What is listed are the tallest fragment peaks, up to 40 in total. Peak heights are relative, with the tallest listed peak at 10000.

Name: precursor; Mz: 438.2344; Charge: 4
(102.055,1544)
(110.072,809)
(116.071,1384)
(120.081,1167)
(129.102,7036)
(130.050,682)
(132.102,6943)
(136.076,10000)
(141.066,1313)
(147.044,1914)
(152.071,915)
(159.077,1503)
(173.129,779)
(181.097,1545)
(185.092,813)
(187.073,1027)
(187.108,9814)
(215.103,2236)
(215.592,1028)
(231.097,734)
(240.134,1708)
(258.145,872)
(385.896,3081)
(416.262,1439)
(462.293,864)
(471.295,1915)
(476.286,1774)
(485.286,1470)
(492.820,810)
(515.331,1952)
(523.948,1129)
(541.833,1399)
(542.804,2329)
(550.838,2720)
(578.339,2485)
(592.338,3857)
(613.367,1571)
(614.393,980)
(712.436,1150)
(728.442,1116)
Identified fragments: imm(E) = 102.055, y1-NH3 = 130.050, imm(Y) = 136.076, y3 = 416.262, y8++ = 492.820, y4 = 515.331, y5 = 614.393, y6 = 728.442
First choice: YQTEEDKKNVVRLQ
ID confidence: probable
PTMs: none | Formula: C75H124N22O26

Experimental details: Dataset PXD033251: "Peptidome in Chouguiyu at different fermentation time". Sample species: Siniperca chuatsi. Sample details: material: fermented fish (Chouguiyu); treatment: spontaneous fermentation; time: 8 days fermentation; extract: peptide extract (0.01 M HCl, ethanol deproteinised). Digestion protocol: none (no protease). MS/MS on Q Exactive HF, fragmentation by HCD.